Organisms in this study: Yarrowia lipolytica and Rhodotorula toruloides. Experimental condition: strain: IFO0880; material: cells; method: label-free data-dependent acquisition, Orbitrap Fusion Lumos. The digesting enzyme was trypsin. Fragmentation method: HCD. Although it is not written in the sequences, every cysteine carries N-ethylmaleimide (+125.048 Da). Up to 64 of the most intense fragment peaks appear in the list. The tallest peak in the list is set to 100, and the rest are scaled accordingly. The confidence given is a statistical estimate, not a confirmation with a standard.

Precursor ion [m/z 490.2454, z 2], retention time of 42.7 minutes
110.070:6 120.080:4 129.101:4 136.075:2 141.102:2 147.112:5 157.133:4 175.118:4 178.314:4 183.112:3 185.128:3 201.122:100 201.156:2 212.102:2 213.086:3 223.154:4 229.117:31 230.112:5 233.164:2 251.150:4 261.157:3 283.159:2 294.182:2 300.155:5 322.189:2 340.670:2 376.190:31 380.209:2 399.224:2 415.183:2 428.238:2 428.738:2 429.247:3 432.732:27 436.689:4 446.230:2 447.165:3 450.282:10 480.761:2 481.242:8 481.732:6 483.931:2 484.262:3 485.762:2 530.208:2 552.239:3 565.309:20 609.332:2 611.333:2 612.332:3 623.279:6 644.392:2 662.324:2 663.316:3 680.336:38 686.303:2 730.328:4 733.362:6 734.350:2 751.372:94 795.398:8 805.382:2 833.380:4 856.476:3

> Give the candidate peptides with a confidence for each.
DLADDRFK (very strong, 99%)

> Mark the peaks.
immonium F at 120.08 | y1-H2O at 129.10 | y1 at 147.11 | int LA-CO at 157.13 | int LA at 185.13 | a2 at 201.12 | b2 at 229.12 | y4^2 at 283.16 | y2 at 294.18 | b3 at 300.16 | y5^2 at 340.67 | y6^2 at 376.19 | b4 at 415.18 | y7^2 at 432.73 | y3 at 450.28 | parent-H2O^2 at 481.24 | parent-NH3^2 at 481.73 | b5 at 530.21 | y4 at 565.31 | y5-H2O at 662.32 | y5-NH3 at 663.32 | y5 at 680.34 | b6 at 686.30 | y6-H2O at 733.36 | y6-NH3 at 734.35 | y6 at 751.37 | a7 at 805.38 | b7 at 833.38

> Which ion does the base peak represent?
Identity of m/z 201.122: a2 - the first 2 residues (DL), charge 1+, minus CO.